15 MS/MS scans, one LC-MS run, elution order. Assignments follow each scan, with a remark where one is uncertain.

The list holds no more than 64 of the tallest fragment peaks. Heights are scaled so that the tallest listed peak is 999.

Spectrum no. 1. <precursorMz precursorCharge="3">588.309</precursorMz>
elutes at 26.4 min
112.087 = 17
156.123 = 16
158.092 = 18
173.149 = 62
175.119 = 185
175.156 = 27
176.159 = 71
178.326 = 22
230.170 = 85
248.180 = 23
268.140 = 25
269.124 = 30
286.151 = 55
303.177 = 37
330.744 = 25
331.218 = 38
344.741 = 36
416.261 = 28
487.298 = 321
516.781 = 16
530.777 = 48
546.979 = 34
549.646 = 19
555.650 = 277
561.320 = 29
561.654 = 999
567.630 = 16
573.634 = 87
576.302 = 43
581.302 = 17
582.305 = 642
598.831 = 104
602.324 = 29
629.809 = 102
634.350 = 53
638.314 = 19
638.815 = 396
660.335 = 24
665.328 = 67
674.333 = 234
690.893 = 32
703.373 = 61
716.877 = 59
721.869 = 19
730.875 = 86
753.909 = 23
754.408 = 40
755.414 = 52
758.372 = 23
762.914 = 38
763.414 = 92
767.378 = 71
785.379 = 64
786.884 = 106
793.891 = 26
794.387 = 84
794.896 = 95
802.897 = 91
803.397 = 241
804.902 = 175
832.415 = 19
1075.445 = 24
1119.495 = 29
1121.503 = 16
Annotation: y1 175.119 | y2 303.177 | y3 416.261 | y4 487.298 | y5 602.324 | y6 703.373 | y7 832.415 | y8 1075.445 | b1 331.218 | b2++ 344.741 | b4++ 530.777 | b5++ 581.302 | b6++ 638.815 | b7++ 674.333 | b8++ 730.875 | y1-NH3 158.092 | y2-NH3 286.151 | b6-H2O++ 629.809 | b7-H2O++ 665.328 | b8-H2O++ 721.869 | precursor-H3PO4+++ 555.650 | precursor-H2O+++ 582.305 | imm R-NH3 112.087 | intact tag 230.170
Putative IDs:
* [+229.1629]-TK[+229.1629]Y[+79.9663]ETDAIQR (confidence 0.99)

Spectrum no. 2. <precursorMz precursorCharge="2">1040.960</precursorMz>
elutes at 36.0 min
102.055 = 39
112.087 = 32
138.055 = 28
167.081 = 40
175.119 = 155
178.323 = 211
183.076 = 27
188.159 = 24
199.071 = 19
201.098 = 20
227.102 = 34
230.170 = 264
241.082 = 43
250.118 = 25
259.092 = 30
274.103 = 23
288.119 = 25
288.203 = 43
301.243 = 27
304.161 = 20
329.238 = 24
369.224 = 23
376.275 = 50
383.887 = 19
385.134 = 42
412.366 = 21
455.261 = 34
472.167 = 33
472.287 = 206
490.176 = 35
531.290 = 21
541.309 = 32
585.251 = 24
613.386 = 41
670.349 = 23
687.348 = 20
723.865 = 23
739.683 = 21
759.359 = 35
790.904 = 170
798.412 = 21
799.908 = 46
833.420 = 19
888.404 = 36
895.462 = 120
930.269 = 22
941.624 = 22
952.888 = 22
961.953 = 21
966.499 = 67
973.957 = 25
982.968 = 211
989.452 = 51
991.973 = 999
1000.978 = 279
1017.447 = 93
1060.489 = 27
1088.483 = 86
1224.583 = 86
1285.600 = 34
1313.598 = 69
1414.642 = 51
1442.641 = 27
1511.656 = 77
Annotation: y1 175.119 | y2 288.203 | y4 472.287 | b3 288.119 | b5 490.176 | b7 759.359 | b8 888.404 | b9 1017.447 | b10 1088.483 | b13 1313.598 | b14 1442.641 | y4-NH3 455.261 | y5-H3PO4 541.309 | y6-H3PO4 670.349 | y8-H3PO4 798.412 | y9-H3PO4 895.462 | y10-H3PO4 966.499 | y12-H3PO4 1224.583 | y15-H3PO4++ 790.904 | b2-H2O 183.076 | b4-H2O 385.134 | b5-H2O 472.167 | b6-H2O 585.251 | b15-H3PO4 1511.656 | a1 102.055 | a9 989.452 | a10 1060.489 | a13 1285.600 | a14 1414.642 | precursor-H3PO4++ 991.973 | int EE-H2O 241.082 | int EE 259.092 | int ASD 274.103 | imm R-NH3 112.087
Putative IDs:
* [+42.0106]-SASDSIREEAPGAES[+79.9663]PSLR (confidence 0.99)

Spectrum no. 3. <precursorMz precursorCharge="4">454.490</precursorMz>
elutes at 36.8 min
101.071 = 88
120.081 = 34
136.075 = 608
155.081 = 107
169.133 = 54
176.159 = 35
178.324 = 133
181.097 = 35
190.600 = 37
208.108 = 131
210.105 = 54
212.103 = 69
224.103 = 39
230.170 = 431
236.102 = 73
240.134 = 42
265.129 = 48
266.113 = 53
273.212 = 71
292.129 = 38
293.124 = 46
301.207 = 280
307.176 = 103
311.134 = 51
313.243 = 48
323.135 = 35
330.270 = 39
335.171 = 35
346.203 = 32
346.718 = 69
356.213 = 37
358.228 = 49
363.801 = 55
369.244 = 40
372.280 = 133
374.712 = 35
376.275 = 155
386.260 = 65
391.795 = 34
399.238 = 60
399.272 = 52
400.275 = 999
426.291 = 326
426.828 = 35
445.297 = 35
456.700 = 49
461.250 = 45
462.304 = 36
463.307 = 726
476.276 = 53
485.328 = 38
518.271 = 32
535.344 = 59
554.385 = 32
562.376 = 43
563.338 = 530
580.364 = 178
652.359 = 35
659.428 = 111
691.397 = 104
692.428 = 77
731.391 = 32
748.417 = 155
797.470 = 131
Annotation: y2 463.307 | y3 562.376 | y4 659.428 | b1 301.207 | b2 400.275 | b3 563.338 | b4 691.397 | b5 748.417 | y2-H2O 445.297 | b5-NH3 731.391 | a1 273.212 | a2 372.280 | a3 535.344 | int GP 155.081 | int GPG 212.103 | int YQ 292.129 | int PVK[+229.1629] 554.385 | imm Q 101.071 | imm Y 136.075 | intact tag 230.170
Putative IDs:
* [+229.1629]-AVYQGPGSS[+79.9663]PVK[+229.1629]S (confidence 0.80)
* [+229.1629]-AVYQGPGS[+79.9663]SPVK[+229.1629]S (confidence 0.15)

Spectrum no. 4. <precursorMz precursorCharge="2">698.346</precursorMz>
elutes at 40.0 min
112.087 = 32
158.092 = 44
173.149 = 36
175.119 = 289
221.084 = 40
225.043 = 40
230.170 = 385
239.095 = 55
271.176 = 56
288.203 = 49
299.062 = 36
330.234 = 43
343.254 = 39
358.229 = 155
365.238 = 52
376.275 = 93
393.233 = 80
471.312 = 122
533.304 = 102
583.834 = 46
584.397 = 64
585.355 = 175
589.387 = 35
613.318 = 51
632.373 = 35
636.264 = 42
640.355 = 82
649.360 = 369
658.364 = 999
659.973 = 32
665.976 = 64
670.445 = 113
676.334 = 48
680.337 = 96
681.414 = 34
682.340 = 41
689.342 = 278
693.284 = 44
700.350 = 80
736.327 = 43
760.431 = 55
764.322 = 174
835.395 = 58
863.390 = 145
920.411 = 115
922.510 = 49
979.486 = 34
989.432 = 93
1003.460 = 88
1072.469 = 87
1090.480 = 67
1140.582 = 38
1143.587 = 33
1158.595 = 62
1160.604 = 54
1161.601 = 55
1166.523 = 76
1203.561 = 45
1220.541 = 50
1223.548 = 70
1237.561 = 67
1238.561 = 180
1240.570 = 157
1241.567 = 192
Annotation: y1 175.119 | y2 288.203 | y5 533.304 | y6 632.373 | y8 760.431 | y9 1003.460 | b1 393.233 | b2 636.264 | b3 693.284 | b4 764.322 | b5 863.390 | b6 920.411 | y1-NH3 158.092 | y2-NH3 271.176 | b7-H2O 989.432 | b8-H2O 1090.480 | b9-H2O 1203.561 | a1 365.238 | a4 736.327 | a5 835.395 | precursor-H3PO4++ 649.360 | precursor-H2O++ 689.342 | imm R-NH3 112.087 | intact tag 230.170
Putative IDs:
* [+229.1629]-YY[+79.9663]GAVGSTLR (confidence 0.99)

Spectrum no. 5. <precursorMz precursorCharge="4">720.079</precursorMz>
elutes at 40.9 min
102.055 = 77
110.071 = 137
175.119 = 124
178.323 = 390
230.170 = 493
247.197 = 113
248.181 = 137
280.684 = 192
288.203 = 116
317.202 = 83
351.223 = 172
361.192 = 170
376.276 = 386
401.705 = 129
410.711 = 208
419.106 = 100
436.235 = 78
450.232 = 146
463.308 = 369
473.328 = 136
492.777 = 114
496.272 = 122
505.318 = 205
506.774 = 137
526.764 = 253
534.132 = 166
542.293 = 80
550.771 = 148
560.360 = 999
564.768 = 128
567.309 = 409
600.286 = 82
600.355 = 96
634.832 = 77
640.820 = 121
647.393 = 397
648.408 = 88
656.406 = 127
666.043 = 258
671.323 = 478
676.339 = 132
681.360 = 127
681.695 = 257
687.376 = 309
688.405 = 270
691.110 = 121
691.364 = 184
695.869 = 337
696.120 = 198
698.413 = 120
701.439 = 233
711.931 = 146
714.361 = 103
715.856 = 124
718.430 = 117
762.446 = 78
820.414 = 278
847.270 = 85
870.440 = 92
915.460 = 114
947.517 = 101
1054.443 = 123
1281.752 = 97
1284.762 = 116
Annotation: y1 376.276 | y2 463.308 | y3 560.360 | y3++ 280.684 | y4 647.393 | y5 718.430 | b2 496.272 | b3 567.309 | b8++ 564.768 | b9++ 600.286 | b6-H3PO4 820.414 | b6-H3PO4++ 410.711 | int PC[+45.9877]GD 419.106 | int PC[+45.9877]GDD 534.132 | imm E 102.055 | imm H 110.071 | intact tag 230.170
Putative IDs:
* [+229.1629]-HEAPSS[+79.9663]PLAGQPC[+45.9877]GDDQNASPSK[+229.1629] (confidence 0.70)
* [+229.1629]-HEAPS[+79.9663]SPLAGQPC[+45.9877]GDDQNASPSK[+229.1629] (confidence 0.20)

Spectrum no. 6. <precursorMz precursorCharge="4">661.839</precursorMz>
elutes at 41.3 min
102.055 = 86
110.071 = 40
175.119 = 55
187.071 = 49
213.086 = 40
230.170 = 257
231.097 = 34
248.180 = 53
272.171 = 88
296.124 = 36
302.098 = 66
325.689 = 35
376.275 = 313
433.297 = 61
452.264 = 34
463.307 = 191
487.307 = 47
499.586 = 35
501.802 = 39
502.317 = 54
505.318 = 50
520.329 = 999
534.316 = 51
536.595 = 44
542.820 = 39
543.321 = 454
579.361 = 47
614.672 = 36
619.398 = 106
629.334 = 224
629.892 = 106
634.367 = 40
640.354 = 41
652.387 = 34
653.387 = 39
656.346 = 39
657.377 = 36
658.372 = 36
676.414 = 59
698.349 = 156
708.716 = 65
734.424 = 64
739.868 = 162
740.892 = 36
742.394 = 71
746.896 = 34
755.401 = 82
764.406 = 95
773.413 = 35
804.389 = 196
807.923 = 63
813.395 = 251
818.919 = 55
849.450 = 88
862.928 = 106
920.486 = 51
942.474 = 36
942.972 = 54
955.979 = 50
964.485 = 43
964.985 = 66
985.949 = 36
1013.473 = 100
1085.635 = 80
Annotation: y1 376.275 | y2 463.307 | y3 520.329 | y4 619.398 | y5 734.424 | y6 849.450 | y7 920.486 | b5++ 501.802 | b8++ 698.349 | b10++ 813.395 | b11++ 862.928 | b14++ 1013.473 | y3-H2O 502.317 | b6-H3PO4 1085.635 | b6-H3PO4++ 543.321 | b9-H2O++ 739.868 | b10-H3PO4++ 764.406 | b10-H2O++ 804.389 | b14-H3PO4++ 964.485 | int AD 187.071 | int PD 213.086 | int TE 231.097 | int ADD 302.098 | imm E 102.055 | intact tag 230.170 | b14-H3PO4++ iso1 964.985
Putative IDs:
* [+229.1629]-EK[+229.1629]GQTT[+79.9663]PDTEVADDVGSK[+229.1629] (confidence 0.95)

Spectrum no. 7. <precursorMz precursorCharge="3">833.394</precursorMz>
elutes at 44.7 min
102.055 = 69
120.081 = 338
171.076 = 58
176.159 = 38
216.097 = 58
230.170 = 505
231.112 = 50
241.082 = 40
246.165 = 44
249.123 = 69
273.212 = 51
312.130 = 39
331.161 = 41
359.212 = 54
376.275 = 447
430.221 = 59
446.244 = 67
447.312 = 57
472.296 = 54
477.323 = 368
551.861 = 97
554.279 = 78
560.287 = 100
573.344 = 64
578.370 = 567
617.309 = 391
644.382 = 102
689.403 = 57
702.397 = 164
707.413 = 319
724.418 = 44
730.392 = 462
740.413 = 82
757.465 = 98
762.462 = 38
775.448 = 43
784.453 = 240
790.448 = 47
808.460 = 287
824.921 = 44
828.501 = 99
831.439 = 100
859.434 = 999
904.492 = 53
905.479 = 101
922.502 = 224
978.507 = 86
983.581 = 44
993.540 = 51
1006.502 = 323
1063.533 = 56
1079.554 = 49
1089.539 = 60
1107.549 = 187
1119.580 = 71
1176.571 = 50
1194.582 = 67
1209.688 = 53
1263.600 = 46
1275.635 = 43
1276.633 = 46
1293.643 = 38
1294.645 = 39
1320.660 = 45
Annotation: y1 376.275 | y2 477.323 | y3 578.370 | y4 707.413 | y5 808.460 | y6 922.502 | y7 993.540 | b2 446.244 | b3 560.287 | b4 617.309 | b5 730.392 | b6 859.434 | b7 1006.502 | b8 1107.549 | b9 1194.582 | y4-H2O 689.403 | y5-H2O 790.448 | y6-H2O 904.492 | y6-NH3 905.479 | y9-H3PO4 1119.580 | y11-H3PO4 1293.643 | b8-H2O 1089.539 | b9-H2O 1176.571 | b10-H2O 1263.600 | a5 702.397 | a6 831.439 | a7 978.507 | a8 1079.554 | int NT 216.097 | int FT-H2O 231.112 | int FT 249.123 | imm E 102.055 | imm F 120.081 | intact tag 230.170 | y11-H3PO4 iso1 1294.645
Putative IDs:
* [+229.1629]-SENGLEFTSSGS[+79.9663]ANTETTK[+229.1629] (confidence 0.65)
* [+229.1629]-SENGLEFTSS[+79.9663]GSANTETTK[+229.1629] (confidence 0.30)

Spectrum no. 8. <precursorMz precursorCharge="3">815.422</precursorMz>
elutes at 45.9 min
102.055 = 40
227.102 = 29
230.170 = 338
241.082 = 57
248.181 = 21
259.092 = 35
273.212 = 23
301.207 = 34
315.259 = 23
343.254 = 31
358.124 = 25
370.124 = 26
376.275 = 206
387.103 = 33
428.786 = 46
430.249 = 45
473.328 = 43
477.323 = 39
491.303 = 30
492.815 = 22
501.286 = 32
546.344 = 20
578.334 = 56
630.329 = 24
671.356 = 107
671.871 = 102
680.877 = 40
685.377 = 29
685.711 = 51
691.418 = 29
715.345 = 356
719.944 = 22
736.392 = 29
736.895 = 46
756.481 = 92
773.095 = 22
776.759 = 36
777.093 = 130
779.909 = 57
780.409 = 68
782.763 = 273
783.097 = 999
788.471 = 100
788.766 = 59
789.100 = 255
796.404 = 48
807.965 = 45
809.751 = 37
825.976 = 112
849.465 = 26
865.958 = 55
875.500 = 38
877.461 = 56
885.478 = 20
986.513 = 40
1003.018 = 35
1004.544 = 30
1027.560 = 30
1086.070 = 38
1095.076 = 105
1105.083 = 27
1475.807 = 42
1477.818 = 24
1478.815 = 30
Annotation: y1 376.275 | y2 491.303 | y3 578.334 | y4 691.418 | y5 788.471 | y6 875.500 | y7 1004.544 | b1 343.254 | b4-H3PO4++ 428.786 | b5-H3PO4++ 492.815 | b9-H3PO4++ 671.871 | b10-H3PO4++ 736.392 | b11-H3PO4++ 779.909 | a1 315.259 | precursor-H3PO4+++ 782.763 | precursor-NH3+++ 809.751 | imm E 102.055 | intact tag 230.170 | b10-H3PO4++ iso1 736.895 | b11-H3PO4++ iso1 780.409
Putative IDs:
* [+229.1629]-LSK[+229.1629]S[+79.9663]QGGEDESPLSDK[+229.1629] (confidence 0.60)
* [+229.1629]-LS[+79.9663]K[+229.1629]SQGGEDESPLSDK[+229.1629] (confidence 0.35)

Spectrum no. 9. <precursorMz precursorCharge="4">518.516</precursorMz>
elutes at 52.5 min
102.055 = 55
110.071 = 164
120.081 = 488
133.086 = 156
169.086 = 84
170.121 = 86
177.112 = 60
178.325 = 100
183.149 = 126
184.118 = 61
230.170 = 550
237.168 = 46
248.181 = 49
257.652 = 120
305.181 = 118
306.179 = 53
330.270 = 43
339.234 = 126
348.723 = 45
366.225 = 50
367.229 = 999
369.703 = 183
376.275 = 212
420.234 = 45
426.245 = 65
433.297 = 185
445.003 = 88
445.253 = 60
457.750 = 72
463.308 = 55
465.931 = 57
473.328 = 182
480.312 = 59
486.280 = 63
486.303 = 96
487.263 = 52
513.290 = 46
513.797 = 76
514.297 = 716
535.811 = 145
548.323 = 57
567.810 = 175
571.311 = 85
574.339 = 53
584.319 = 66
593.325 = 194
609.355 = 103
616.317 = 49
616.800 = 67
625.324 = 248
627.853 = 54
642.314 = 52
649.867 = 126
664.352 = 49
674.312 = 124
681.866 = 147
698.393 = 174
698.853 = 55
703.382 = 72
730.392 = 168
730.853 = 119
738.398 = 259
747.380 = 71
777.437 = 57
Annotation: y1 376.275 | y2 433.297 | y3 548.323 | y8++ 616.800 | y9++ 674.312 | y10++ 730.853 | b1 367.229 | b1++ 184.118 | b2 514.297 | b2++ 257.652 | b3++ 306.179 | b5++ 420.234 | y8-H3PO4++ 567.810 | y9-H3PO4++ 625.324 | y9-CH4SO++ 642.314 | y10-H3PO4++ 681.866 | y10-CH4SO++ 698.853 | y11-H3PO4++ 730.392 | a1 339.234 | a2 486.303 | imm H 110.071 | imm F 120.081 | intact tag 230.170
Putative IDs:
* [+229.1629]-HFPLDLRTS[+79.9663]M[+15.9949]DGK[+229.1629] (confidence 0.60)
* [+229.1629]-HFPLDLRT[+79.9663]SM[+15.9949]DGK[+229.1629] (confidence 0.40)

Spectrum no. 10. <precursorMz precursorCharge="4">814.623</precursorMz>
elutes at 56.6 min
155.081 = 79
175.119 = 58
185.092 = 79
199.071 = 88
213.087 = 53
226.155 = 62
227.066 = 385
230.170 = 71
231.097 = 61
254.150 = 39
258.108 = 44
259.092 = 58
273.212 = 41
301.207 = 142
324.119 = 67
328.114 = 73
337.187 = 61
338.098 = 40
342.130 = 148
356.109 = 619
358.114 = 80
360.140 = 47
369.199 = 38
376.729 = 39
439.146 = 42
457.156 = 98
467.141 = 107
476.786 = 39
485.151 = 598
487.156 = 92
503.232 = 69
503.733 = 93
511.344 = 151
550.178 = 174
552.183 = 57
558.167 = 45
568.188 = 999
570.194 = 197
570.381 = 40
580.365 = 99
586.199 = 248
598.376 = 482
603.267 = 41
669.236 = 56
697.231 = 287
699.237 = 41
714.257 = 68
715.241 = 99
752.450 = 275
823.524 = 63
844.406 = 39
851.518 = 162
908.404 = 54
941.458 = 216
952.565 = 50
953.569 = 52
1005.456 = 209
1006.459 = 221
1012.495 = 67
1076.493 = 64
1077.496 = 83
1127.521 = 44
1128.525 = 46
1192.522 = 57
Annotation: y1 175.119 | y3 369.199 | y5 603.267 | y8 908.404 | y9 1005.456 | y9++ 503.232 | y10 1076.493 | b1 301.207 | b3 511.344 | b4 598.376 | b6 752.450 | b7 851.518 | b8 952.565 | y8-CH4SO 844.406 | y9-CH4SO 941.458 | y10-CH4SO 1012.495 | y11-CH4SO 1127.521 | b4-H2O 580.365 | a1 273.212 | a4 570.381 | a7 823.524 | int PGV 254.150 | int DAA 258.108 | intact tag 230.170 | b8 iso1 953.569 | y9 iso1 1006.459 | y10 iso1 1077.496 | y11-CH4SO iso1 1128.525
Putative IDs:
* [+229.1629]-APLSPGVTTT[+79.9663]LTDDEDAADAPGTFSM[+15.9949]GHR (confidence 0.35)
* [+229.1629]-APLSPGVTT[+79.9663]TLTDDEDAADAPGTFSM[+15.9949]GHR (confidence 0.30)
* [+229.1629]-APLSPGVTTTLT[+79.9663]DDEDAADAPGTFSM[+15.9949]GHR (confidence 0.25)

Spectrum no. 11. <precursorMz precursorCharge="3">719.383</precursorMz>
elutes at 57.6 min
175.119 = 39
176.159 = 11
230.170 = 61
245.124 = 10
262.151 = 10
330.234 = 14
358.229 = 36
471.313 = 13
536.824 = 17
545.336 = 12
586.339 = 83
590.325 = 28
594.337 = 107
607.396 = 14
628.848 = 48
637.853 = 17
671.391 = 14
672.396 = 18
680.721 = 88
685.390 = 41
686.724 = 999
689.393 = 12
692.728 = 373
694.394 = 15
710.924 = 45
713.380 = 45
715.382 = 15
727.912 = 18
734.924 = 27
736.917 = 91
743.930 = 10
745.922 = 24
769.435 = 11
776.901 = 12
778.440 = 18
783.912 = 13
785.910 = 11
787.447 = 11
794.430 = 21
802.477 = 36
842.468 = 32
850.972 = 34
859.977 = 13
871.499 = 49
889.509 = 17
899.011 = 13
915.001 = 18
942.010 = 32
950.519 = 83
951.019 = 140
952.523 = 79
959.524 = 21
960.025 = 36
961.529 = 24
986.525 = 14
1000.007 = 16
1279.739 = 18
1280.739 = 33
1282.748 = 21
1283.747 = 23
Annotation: y1 175.119 | y2 262.151 | y5 590.325 | y6 689.393 | y7 802.477 | y11++ 785.910 | b1 358.229 | b2 471.313 | b3 586.339 | b4 715.382 | b5++ 536.824 | b6++ 594.337 | b9++ 783.912 | y2-NH3 245.124 | y8-H3PO4 871.499 | y9-H3PO4 986.525 | y10-H3PO4++ 672.396 | y11-H3PO4++ 736.917 | y11-H2O++ 776.901 | y12-H3PO4++ 794.430 | y13-H3PO4++ 850.972 | b7-H3PO4++ 628.848 | b8-H3PO4++ 685.390 | b9-H3PO4++ 734.924 | b10-H3PO4++ 778.440 | b11-H3PO4++ 842.468 | b12-H3PO4++ 899.011 | a1 330.234 | precursor-H3PO4+++ 686.724 | precursor-H2O+++ 713.380 | intact tag 230.170
Putative IDs:
* [+229.1629]-QLDEK[+229.1629]DS[+79.9663]LVSQLSR (confidence 0.99)

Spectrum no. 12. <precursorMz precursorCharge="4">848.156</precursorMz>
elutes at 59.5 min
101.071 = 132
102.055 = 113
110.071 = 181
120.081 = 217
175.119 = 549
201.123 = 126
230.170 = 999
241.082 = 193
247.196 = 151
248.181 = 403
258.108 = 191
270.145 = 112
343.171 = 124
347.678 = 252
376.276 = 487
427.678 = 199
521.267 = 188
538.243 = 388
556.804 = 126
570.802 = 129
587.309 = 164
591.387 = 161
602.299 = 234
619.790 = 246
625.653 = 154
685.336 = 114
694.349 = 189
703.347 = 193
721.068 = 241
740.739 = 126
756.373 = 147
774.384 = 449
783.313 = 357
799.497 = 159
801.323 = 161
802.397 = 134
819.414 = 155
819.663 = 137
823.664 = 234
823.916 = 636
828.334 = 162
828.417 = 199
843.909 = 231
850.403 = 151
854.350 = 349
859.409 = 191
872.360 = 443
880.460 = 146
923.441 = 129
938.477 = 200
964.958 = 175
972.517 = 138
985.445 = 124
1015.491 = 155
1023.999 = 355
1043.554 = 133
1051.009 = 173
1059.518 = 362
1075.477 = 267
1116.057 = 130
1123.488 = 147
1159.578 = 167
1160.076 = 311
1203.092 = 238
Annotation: y1 175.119 | y5 694.349 | y5++ 347.678 | y8 1075.477 | y8++ 538.243 | y10++ 774.384 | y11++ 823.916 | y12++ 880.460 | y12+++ 587.309 | y13+++ 625.653 | y15++ 1023.999 | y16++ 1059.518 | y17++ 1116.057 | y18++ 1159.578 | y19++ 1203.092 | y19+++ 802.397 | b5 801.323 | b6 872.360 | b7 985.445 | y15-NH3++ 1015.491 | y16-NH3++ 1051.009 | b4-H3PO4 602.299 | b5-H3PO4 703.347 | b5-H2O 783.313 | b6-H2O 854.350 | precursor-H3PO4++++ 823.664 | precursor-NH3++++ 843.909 | int LS 201.123 | imm E 102.055 | imm H 110.071 | intact tag 230.170 | y18++ iso1 1160.076
Putative IDs:
* [+229.1629]-SS[+79.9663]SETALSSLAGDDIVK[+229.1629]DHEDTC[+45.9877]IRR (confidence 0.40)
* [+229.1629]-SSS[+79.9663]ETALSSLAGDDIVK[+229.1629]DHEDTC[+45.9877]IRR (confidence 0.30)
* [+229.1629]-S[+79.9663]SSETALSSLAGDDIVK[+229.1629]DHEDTC[+45.9877]IRR (confidence 0.30)

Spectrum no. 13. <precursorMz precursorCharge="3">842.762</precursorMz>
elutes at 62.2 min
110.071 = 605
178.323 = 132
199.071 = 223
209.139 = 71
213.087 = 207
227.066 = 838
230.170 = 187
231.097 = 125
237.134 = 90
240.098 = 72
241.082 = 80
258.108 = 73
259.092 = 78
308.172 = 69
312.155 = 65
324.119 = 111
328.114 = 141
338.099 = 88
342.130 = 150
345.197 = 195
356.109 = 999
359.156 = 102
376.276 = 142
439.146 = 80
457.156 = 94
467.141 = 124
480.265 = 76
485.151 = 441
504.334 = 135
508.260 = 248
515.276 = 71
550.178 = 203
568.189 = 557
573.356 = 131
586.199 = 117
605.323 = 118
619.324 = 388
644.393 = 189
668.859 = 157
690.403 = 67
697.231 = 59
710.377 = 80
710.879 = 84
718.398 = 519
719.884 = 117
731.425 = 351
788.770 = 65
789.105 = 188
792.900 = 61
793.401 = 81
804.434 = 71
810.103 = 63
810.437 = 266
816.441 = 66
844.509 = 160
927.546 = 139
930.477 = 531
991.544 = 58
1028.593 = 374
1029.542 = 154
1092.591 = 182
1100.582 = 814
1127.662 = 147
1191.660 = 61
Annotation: y1 376.276 | y2 504.334 | b1 345.197 | b2 508.260 | b4 718.398 | b6 930.477 | b7 1029.542 | b8 1100.582 | b9++ 619.324 | b10++ 668.859 | b12++ 792.900 | y3-H3PO4 573.356 | y4-H3PO4 644.393 | y5-H3PO4 731.425 | y6-H3PO4 844.509 | y7-H3PO4 991.544 | y8-H3PO4 1092.591 | y9-H3PO4 1191.660 | b11-H2O++ 710.377 | a2 480.265 | a4 690.403 | precursor-H3PO4+++ 810.103 | int HV-CO 209.139 | int PD 213.087 | int HV 237.134 | int VAH 308.172 | int PDV 312.155 | imm H 110.071 | intact tag 230.170 | b11-H2O++ iso1 710.879 | b12++ iso1 793.401
Putative IDs:
* [+229.1629]-DYPLPDVAHVTM[+15.9949]LSAS[+79.9663]QK[+229.1629] (confidence 0.99)

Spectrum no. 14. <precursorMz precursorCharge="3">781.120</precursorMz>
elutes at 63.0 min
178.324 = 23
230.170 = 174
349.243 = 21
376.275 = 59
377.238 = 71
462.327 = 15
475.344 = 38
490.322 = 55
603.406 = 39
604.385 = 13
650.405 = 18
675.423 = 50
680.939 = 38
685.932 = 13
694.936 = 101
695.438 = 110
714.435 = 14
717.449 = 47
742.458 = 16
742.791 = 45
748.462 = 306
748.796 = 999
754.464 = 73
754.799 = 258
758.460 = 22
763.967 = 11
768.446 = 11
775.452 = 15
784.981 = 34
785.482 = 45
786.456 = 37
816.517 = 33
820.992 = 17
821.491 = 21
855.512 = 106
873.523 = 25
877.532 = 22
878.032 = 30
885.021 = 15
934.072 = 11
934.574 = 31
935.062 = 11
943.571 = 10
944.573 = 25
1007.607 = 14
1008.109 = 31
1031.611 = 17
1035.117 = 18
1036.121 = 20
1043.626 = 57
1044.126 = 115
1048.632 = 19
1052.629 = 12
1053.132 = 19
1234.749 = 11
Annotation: y1 376.275 | y2 475.344 | y3 604.385 | y4 675.423 | b1 377.238 | b2 490.322 | b3 603.406 | b4 717.449 | b5 816.517 | b6 944.573 | b7 1031.611 | b8++ 694.936 | y5-H3PO4 758.460 | y6-H3PO4 855.512 | y8-H3PO4++ 650.405 | y9-H3PO4++ 714.435 | y10-H3PO4++ 763.967 | y11-H3PO4++ 820.992 | y12-H3PO4++ 877.532 | y13-H3PO4++ 934.072 | b8-H2O++ 685.932 | b10-H3PO4++ 784.981 | b12-H3PO4++ 885.021 | a1 349.243 | a2 462.327 | precursor-H3PO4+++ 748.462 | precursor-NH3+++ 775.452 | intact tag 230.170 | b8++ iso1 695.438 | b10-H3PO4++ iso1 785.482 | y11-H3PO4++ iso1 821.491 | y12-H3PO4++ iso1 878.032
Putative IDs:
* [+229.1629]-FILNVQSK[+229.1629]PT[+79.9663]AEVK[+229.1629] (confidence 0.75)
* [+229.1629]-FILNVQS[+79.9663]K[+229.1629]PTAEVK[+229.1629] (confidence 0.25)

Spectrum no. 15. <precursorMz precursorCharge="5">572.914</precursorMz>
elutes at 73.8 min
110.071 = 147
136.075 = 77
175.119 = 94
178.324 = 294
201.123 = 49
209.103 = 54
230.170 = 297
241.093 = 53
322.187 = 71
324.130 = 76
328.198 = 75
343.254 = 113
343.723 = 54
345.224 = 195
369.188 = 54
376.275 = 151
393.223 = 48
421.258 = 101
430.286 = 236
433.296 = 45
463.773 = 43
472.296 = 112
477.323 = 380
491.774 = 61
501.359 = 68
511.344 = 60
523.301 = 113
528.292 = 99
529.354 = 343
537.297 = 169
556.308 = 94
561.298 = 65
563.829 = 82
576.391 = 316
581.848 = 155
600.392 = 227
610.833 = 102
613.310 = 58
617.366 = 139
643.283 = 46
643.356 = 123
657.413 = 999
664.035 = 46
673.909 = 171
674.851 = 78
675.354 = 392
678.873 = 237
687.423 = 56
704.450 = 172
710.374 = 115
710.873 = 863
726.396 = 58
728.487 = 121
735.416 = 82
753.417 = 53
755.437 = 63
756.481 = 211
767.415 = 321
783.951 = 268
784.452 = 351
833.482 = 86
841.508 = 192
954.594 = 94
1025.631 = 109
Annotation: y1 376.275 | y2 477.323 | y3 576.391 | y4 704.450 | y5 841.508 | y5++ 421.258 | y6 954.594 | y7 1025.631 | y8++ 581.848 | y9++ 617.366 | y10++ 673.909 | y11++ 755.437 | y12++ 783.951 | y13++ 833.482 | b1 343.254 | b2 430.286 | b3 529.354 | b4 600.392 | b5 657.413 | b6 756.481 | y4-NH3 687.423 | y4-H2O++ 343.723 | b3-H2O 511.344 | a3 501.359 | a6 728.487 | int VT 201.123 | int AH 209.103 | int LAH 322.187 | int LAHA 393.223 | imm H 110.071 | imm Y 136.075 | intact tag 230.170 | y12++ iso1 784.452
Putative IDs:
* [+229.1629]-ISVAGVTS[+79.9663]GNVGYLAHAIHQVTK[+229.1629] (confidence 0.65)
* [+229.1629]-ISVAGVT[+79.9663]SGNVGYLAHAIHQVTK[+229.1629] (confidence 0.35)

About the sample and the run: The sample material stems from Mus musculus. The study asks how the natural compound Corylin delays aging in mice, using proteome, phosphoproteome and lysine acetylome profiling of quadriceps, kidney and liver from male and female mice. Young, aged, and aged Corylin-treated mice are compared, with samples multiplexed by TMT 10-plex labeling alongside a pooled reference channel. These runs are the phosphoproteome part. Recorded for this sample: strain: C57BL/6J; material: quadriceps muscle; extract: TiO2 phosphopeptide enrichment (acetyl-lysine flow-through); sex: female; mixed groups: young, aged, aged + Corylin, pooled reference. Protease: trypsin. For these measurements the instrument was Orbitrap Fusion Lumos.